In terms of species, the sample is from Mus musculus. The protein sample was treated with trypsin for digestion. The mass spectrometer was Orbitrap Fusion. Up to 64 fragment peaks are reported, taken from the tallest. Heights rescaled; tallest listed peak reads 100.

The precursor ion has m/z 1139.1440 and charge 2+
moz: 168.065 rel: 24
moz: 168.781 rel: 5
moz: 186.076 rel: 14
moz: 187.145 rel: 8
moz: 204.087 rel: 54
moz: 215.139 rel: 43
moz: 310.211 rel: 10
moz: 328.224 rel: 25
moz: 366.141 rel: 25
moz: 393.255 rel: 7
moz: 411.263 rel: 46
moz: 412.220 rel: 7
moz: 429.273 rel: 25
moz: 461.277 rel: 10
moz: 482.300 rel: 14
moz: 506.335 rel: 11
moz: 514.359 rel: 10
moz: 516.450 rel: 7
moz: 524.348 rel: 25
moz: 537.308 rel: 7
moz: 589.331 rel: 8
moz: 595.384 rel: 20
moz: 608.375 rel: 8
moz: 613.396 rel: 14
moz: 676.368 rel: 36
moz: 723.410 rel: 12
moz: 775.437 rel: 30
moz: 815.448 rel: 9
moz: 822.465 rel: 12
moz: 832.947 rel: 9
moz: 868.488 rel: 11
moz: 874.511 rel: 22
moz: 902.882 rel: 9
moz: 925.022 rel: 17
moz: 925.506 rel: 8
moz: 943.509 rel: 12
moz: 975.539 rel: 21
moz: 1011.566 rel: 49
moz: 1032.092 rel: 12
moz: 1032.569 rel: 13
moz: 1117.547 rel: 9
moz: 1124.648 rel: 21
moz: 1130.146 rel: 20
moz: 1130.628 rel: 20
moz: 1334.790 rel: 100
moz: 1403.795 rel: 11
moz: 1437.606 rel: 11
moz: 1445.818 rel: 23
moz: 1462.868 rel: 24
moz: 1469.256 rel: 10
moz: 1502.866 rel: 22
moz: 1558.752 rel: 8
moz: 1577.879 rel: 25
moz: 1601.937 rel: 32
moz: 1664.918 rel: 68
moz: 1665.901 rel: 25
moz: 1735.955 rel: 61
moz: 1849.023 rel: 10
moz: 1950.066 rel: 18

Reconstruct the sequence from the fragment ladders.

The 2+ precursor ion, m/z 1139.1440, has neutral mass 2276.273 Da.

Reading the y ions from the C-terminus, with water plus a proton (19.018) as the start:
y? 461.277: +442.259 = a gap, left open
y? 589.331: +128.054 = Q
y? 676.368: +87.037 = S
y? 775.437: +99.069 = V
y? 874.511: +99.074 = V
y? 1011.566: +137.055 = H
y? 1124.648: +113.082 = L/I
y? 1334.790: +210.142 = a gap consistent with L/I + P
y? 1462.868: +128.078 = Q
y? 1577.879: +115.011 = D
y? 1664.918: +87.039 = S
y? 1735.955: +71.037 = A
y? 1849.023: +113.068 = L/I
y? 1950.066: +101.043 = T
Difference between MH+ and the last y ion: 327.21 = a gap, left open

b series, read from the N-terminus, beginning at a proton (1.007):
b2 215.139: +214.132 = a gap consistent with L/I + T
b3 328.224: +113.085 = L/I
b4 429.273: +101.049 = T
b6 613.396: +184.123 = a gap consistent with A + L/I
b8 815.448: +202.052 = a gap consistent with D + S
b9 943.509: +128.061 = Q
b? 1403.795: +460.286 = a gap, left open
b? 1502.866: +99.071 = V
b? 1601.937: +99.071 = V

These steps get as far as {214.132}LTLASDQ{210.142}LHVVSQ{442.259}, leaving the gaps open. Read L as L or I.

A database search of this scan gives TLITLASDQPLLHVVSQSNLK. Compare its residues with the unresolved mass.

214.132 = TL (calculated 214.132)
210.142 = PL (calculated 210.137)
442.259 = SNLK (calculated 442.254)
Calculated mass 2276.274 Da; observed 2276.273 Da.

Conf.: high, 99%
Annotated peaks: 461.277: y4 | 589.331: y5 | 676.368: y6 | 775.437: y7 | 874.511: y8 | 1011.566: y9 | 1124.648: y10 | 1334.790: y12 | 1462.868: y13 | 1577.879: y14 | 1664.918: y15 | 832.947: y15^2+ | 1735.955: y16 | 868.488: y16^2+ | 1849.023: y17 | 925.022: y17^2+ | 1950.066: y18 | 975.539: y18^2+ | 1032.092: y19^2+ | 215.139: b2 | 328.224: b3 | 429.273: b4 | 613.396: b6 | 815.448: b8 | 943.509: b9 | 1403.795: b13 | 1502.866: b14 | 1601.937: b15 | 1445.818: y13-NH3 | 723.410: y13-NH3^2+ | 310.211: b3-H2O | 411.263: b4-H2O | 524.348: b5-H2O | 595.384: b6-H2O | 925.506: b9-H2O | 187.145: a2 | 1130.146: parent-H2O^2+ | 1130.628: parent-NH3^2+ | 1665.901: y15 13C